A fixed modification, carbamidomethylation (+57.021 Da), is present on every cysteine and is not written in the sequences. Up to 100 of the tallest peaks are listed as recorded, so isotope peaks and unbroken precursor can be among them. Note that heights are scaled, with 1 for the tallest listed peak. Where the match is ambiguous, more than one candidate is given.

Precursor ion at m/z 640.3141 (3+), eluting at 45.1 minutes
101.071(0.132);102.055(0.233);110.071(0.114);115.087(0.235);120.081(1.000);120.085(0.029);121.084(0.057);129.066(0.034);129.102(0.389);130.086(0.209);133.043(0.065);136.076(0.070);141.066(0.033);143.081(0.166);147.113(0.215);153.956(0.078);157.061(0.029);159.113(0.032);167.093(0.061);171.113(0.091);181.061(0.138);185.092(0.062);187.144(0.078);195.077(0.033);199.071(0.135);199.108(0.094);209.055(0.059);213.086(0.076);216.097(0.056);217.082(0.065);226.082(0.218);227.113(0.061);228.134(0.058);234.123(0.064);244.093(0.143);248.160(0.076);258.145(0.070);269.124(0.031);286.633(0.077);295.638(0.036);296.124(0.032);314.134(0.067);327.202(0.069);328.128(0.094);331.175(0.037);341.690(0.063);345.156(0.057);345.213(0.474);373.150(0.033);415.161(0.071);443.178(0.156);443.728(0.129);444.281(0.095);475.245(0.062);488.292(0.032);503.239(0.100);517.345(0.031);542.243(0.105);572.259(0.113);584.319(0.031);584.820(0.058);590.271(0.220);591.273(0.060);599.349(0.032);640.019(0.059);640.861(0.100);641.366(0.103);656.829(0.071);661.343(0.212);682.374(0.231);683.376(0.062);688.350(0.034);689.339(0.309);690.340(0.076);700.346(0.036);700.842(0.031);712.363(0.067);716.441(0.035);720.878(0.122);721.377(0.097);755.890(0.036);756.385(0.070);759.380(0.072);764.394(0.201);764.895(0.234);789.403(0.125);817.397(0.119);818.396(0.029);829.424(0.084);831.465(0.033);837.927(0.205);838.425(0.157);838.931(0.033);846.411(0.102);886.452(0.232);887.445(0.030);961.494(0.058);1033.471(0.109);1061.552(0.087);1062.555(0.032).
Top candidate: SRCVSVQTDPTDEVPTK
Probability correct: 0.99
Could also be: none found
Modifications: only the fixed ones
Chemical formula: C78H131N23O31S
Theoretical neutral mass: 1917.9102 Da
Cleavages seen: 11 of 16
Protein match: Protein SON (Son, Q9QX47)
Protein positions: 90-106
Order not shown by the fragments: S1-V4, T8-D9, D12-E13
Interpreted peaks:
101.071,immonium Q
102.055,immonium E
129.102,y1-H2O
130.086,y1-NH3
133.043,immonium C(cam)
147.113,y1
227.113,b2-NH3
248.160,y2
286.633,b5-H2O++
295.638,b5++
296.124,int. TDP-H2O
314.134,int. TDP
327.202,y3-H2O
345.213,y3
443.178,int. PTDE
443.728,y8++
444.281,y4
475.245,a4
503.239,b4
542.243,int. PTDEV
572.259,b5-H2O
590.271,b5
591.273,b5 M+1
661.343,a6
688.350,y6
689.339,b6
690.340,b6 M+1
789.403,y7
817.397,b7
818.396,b7 M+1
886.452,y8
1033.471,b9

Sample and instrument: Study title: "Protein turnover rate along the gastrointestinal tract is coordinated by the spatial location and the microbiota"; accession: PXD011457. The sample was prepared from Mus musculus. Sample conditions: fraction: SAX fraction pH 11. The protein sample was treated with trypsin for digestion. Which fragmentation method? HCD.